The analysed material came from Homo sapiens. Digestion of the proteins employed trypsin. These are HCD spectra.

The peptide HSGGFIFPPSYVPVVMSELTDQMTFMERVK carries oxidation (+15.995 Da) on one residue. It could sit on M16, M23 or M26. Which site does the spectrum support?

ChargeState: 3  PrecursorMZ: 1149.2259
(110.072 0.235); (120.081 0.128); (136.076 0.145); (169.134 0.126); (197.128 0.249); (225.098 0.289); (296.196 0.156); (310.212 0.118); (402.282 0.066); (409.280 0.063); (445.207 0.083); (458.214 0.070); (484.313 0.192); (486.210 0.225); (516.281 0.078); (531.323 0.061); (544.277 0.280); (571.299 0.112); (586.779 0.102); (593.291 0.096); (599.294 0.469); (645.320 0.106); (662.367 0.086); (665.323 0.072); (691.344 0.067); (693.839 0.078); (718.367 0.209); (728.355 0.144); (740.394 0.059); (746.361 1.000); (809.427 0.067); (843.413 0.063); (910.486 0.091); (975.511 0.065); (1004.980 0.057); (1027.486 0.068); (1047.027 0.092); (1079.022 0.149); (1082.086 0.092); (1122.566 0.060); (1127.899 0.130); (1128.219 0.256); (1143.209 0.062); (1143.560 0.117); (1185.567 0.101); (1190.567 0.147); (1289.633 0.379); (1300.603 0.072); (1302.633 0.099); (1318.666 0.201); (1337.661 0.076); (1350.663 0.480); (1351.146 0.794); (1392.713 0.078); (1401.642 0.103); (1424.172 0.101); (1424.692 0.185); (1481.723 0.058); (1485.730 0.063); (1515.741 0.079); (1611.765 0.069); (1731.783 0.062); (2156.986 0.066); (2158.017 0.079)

Compatible with y5 at 662.367, y6 at 809.427 and y7 at 910.486: M23. Not compatible: M26. Ion evidence (y9++ at 593.291, y9 at 1185.567 and y11 at 1401.642) fits M23, not M16. site: M23 | peptide: HSGGFIFPPSYVPVVMSELTDQM[+15.9949]TFMERVK.

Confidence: 99%
Ions assigned: 746.361 is b7, 1350.663 is y23++, 599.294 is b6, 1289.633 is b12, 225.098 is b2, 544.277 is internal-PPSYV, 197.128 is internal-VP, 110.072 is imm H, 486.210 is b5, 718.367 is a7, 1318.666 is y23-CH4SO++, 296.196 is internal-VPV, 1079.022 is y18++, 1190.567 is b11, 136.076 is imm Y, 728.355 is b7-H2O, 1127.899 is p-CH4SO+++, 120.081 is imm F, 169.134 is internal-VP-CO, 1143.560 is p-NH3+++, 571.299 is a6, 645.320 is b12++, 1401.642 is y11, 586.779 is b11-H2O++, 1424.172 is y24++, 1185.567 is y9, 593.291 is y9++, 1047.027 is y18-CH4SO++, 910.486 is y7, 662.367 is y5, 445.207 is internal-PPSY, 693.839 is b13++, 1300.603 is y10, 458.214 is a5, 1027.486 is b10, 809.427 is y6, 402.282 is y3, 843.413 is b8, 1485.730 is b14, 1143.209 is p-H2O+++, 531.323 is y4